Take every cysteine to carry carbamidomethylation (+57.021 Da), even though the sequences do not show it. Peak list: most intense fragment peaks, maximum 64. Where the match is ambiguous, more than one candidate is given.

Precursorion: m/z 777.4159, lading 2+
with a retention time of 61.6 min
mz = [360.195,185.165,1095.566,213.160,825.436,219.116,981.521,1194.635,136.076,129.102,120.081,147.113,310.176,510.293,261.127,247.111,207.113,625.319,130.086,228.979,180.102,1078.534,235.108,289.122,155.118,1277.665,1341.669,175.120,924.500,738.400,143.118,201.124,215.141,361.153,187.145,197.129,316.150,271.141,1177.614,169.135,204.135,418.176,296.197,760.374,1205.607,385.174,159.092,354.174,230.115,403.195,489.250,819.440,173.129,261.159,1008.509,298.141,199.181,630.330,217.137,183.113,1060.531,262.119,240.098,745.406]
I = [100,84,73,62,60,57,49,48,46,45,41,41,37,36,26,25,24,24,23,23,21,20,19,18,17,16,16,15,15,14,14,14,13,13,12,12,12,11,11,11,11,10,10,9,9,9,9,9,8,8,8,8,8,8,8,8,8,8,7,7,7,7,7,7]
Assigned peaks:
| m/z | ion |
|---|---|
| 147.113 | y1 +K |
| 310.176 | y2 +Y |
| 510.293 | y4 +SL |
| 625.319 | y5 +D |
| 738.400 | y6 +L |
| 825.436 | y7 +S |
| 924.500 | y8 +V |
| 981.521 | y9 +G |
| 1095.566 | y10 +N |
| 1194.635 | y11 +V |
| 1341.669 | y12 +M[+15.9949] |
| 213.160 | b2 +VI |
| 360.195 | b3 +M[+15.9949] |
| 630.330 | b6 +VNG |
| 129.102 | y1-H2O |
| 130.086 | y1-NH3 |
| 1078.534 | y10-NH3 |
| 1177.614 | y11-NH3 |
| 1277.665 | y12-CH4SO |
| 296.197 | b3-CH4SO |
| 185.165 | a2 |
| 173.129 | int. SL-CO |
| 183.113 | int. SL-H2O |
| 201.124 | int. SL |
| 219.116 | int. M[+15.9949]V-CO |
| 247.111 | int. M[+15.9949]V |
| 261.127 | int. IM[+15.9949] |
| 271.141 | int. VNG |
| 298.141 | int. SLD-H2O |
| 316.150 | int. SLD |
| 361.153 | int. M[+15.9949]VN |
| 418.176 | int. M[+15.9949]VNG |
| 136.076 | imm. Y |
First choice: VIM[+15.9949]VNGVSLDSLYK
Est. probability: 99%
Also possible: none
Modified residues: oxidation on M3
Elemental formula: C69H116N16O22S
Bond coverage: 11 of 13
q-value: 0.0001
Order not shown by the fragments: V1-I2, S11-L12

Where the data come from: Experimental condition: organism: Metallosphaera javensis; material: whole cells; treatment: none (host monoculture). Peptides were produced with trypsin as the protease. Mass spectrometer Orbitrap Exploris 480, fragmentation HCD.